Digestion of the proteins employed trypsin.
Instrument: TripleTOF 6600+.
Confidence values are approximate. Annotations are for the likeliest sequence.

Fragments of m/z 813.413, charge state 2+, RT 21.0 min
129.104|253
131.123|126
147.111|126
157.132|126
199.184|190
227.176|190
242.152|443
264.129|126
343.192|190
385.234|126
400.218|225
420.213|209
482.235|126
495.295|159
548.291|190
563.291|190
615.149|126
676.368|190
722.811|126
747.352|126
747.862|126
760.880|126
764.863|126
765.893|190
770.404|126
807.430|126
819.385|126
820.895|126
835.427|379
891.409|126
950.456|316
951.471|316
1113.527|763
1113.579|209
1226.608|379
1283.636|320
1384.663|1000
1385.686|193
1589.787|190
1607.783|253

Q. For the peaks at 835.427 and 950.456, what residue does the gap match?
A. A residue mass of 115.027, that of aspartate (D), matches the observed gap of 115.029.

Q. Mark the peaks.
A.
y1 +K 147.111
y4 +QC[+57.0215]I 548.291
y7 +SSI 835.427
y8 +D 950.456
y9 +Y 1113.527
y10 +L 1226.608
y11 +G 1283.636
y12 +T 1384.663
b2 +LQ 242.152
b3 +T 343.192
b4 +G 400.218
b6 +LY 676.368
y1-H2O 129.104
y13-H2O 2+ 747.862
b5-H2O 495.295

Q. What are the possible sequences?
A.
- LQTGLYDSSIQC[+57.0215]IK 99%